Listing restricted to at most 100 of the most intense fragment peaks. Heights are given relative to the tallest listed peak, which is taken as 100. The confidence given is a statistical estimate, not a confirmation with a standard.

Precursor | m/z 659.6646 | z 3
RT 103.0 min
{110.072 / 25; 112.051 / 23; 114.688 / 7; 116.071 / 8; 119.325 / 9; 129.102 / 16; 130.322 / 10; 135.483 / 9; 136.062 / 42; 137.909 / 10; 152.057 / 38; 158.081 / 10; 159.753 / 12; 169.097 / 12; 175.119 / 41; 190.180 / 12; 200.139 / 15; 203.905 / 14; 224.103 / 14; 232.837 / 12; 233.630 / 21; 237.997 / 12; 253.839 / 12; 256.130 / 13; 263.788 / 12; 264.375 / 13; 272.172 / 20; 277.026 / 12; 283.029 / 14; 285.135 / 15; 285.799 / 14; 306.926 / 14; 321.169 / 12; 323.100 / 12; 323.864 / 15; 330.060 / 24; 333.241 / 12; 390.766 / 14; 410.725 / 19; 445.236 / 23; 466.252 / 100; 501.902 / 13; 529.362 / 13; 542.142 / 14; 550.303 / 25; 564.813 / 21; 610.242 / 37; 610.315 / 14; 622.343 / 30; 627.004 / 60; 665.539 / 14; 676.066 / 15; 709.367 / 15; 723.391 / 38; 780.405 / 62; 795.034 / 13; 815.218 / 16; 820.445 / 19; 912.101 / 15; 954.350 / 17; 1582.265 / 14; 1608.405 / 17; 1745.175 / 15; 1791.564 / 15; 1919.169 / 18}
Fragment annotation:
175.119	y1
466.252	y4
233.630	y4^2
622.343	y6
723.391	y7
820.445	y8
410.725	y8^2
169.097	b2
780.405	b7
445.236	y9-H3PO4^2
550.303	y11-H3PO4^2
627.004	parent-H3PO4^3
256.130	int. PTG
709.367	int. PVHFVE
110.072	imm H
Best match: APVHFVEPLS[Phospho]PTGVPGHR [highly likely]
Modifications: phosphorylation on S10
Calculated monoisotopic mass: 1975.9669 Da
Cleavages seen: 7 of 17
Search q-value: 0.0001
Protein match: Calmodulin-regulated spectrin-associated protein 1 (Camsap1, A2AHC3)
Protein positions: 1060-1077
Protein's organism: Mus musculus
Residues the ladder does not order: A1-P2, V3-E7, P8-S10, G13-V14, P15-H17

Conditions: Sample: Mus musculus. Conditions of this sample: material: cerebellar neural progenitor cells (primary culture); extract: phosphopeptides. Digest: trypsin. MS instrument: LTQ Orbitrap Elite.